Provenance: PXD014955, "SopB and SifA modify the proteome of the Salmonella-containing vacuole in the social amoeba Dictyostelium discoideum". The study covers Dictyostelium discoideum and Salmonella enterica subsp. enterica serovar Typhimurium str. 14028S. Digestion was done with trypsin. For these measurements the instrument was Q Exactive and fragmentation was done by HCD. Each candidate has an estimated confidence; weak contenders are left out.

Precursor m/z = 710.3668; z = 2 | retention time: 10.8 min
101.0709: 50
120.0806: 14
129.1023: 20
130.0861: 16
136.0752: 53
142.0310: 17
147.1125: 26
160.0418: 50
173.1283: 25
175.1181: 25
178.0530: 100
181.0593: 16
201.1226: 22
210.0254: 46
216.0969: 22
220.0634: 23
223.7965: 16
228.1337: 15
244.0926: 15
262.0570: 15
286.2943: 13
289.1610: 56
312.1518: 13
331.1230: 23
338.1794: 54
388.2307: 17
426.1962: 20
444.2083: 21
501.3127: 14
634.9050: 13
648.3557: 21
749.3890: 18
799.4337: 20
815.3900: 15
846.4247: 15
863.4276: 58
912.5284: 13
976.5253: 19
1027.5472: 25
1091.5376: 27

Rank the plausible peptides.
LSQDLNTM(ox)LVNR
Posterior probability: 0.99
Runners-up: nothing close

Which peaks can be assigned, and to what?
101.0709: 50 imm Q
120.0806: 14 ?
129.1023: 20 ?
130.0861: 16 ?
136.0752: 53 ?
142.0310: 17 ?
147.1125: 26 ?
160.0418: 50 ?
173.1283: 25 a2+
175.1181: 25 y1+
178.0530: 100 ?
181.0593: 16 ?
201.1226: 22 b2+
210.0254: 46 ?
216.0969: 22 ?
220.0634: 23 ?
223.7965: 16 ?
228.1337: 15 ?
244.0926: 15 ?
262.0570: 15 ?
286.2943: 13 ?
289.1610: 56 y2+
312.1518: 13 b3-NH3+
331.1230: 23 internal-SQD
338.1794: 54 ?
388.2307: 17 y3+
426.1962: 20 b4-H2O+
444.2083: 21 b4+
501.3127: 14 y4+
634.9050: 13 ?
648.3557: 21 y5+
749.3890: 18 y6+
799.4337: 20 ?
815.3900: 15 ?
846.4247: 15 y7-NH3+
863.4276: 58 y7+
912.5284: 13 y8-CH4SO+
976.5253: 19 y8+
1027.5472: 25 y9-CH4SO+
1091.5376: 27 y9+

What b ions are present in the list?
b2 and b4.

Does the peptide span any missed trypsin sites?
Zero.